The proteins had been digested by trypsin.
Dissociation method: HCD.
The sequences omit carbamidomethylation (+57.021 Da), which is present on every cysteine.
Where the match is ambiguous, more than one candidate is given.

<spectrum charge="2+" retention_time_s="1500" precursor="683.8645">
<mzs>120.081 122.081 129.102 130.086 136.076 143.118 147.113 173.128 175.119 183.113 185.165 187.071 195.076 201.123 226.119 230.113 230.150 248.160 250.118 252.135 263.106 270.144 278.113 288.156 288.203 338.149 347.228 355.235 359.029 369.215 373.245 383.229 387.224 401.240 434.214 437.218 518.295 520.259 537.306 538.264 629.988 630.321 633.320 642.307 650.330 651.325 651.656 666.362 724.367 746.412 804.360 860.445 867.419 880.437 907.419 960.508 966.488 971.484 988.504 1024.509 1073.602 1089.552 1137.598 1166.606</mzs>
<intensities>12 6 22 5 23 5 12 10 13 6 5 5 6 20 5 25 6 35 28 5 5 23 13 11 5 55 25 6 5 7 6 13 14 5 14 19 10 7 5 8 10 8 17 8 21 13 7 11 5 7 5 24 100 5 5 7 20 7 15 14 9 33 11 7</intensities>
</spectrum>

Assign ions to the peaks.
  147.113 y1 +K
  642.307 y6
  867.419 y8 +PQ
  434.214 y8++
  966.488 y9 +V
  1166.606 y11 +SI
  201.123 b2 +IS
  288.156 b3 +S
  401.240 b4 +I
  129.102 y1-H2O
  130.086 y1-NH3
  183.113 b2-H2O
  270.144 b3-H2O
  383.229 b4-H2O
  173.128 a2
  373.245 a4
  387.224 internal SSIV
  136.076 immonium Y

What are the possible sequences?
ISSIVPQSSSAYK, probability 99%